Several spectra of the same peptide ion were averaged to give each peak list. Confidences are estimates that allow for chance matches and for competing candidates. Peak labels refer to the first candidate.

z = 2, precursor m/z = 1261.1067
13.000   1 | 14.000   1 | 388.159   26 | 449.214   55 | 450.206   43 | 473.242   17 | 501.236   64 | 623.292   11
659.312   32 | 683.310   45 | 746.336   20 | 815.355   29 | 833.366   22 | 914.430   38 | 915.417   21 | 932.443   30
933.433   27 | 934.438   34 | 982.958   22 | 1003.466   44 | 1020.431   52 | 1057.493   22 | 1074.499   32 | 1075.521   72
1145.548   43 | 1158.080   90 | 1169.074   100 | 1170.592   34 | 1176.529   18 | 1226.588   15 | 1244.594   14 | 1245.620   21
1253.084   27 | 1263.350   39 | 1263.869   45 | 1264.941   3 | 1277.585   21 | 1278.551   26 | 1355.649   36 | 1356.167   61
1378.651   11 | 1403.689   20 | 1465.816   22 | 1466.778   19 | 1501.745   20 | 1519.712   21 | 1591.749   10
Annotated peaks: y4 449.214 | y6 683.310 | y8 933.433 | y9 1020.431 | y11 1176.529 | y12 1277.585 | b4 388.159 | b5 501.236 | b7 659.312 | b8 746.336 | b9 833.366 | b10 932.443 | b11 1003.466 | b12 1074.499 | b13 1145.548 | b14 1244.594 | b17 1501.745 | y8-18 915.417 | b9-18 815.355 | b10-18 914.430 | b14-18 1226.588 | a5 473.242
Best match: GGC(cam)IIGTSSVAAAVTGVSSYAYAC(cam)AK
How sure: firm
PTMs: carbamidomethylation on C3 and carbamidomethylation on C24 | Molecular formula: C107H173N29O37S2 | Bonds covered: 15 of 25

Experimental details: The analysed material came from Zea mays. How were the ions fragmented? By CID.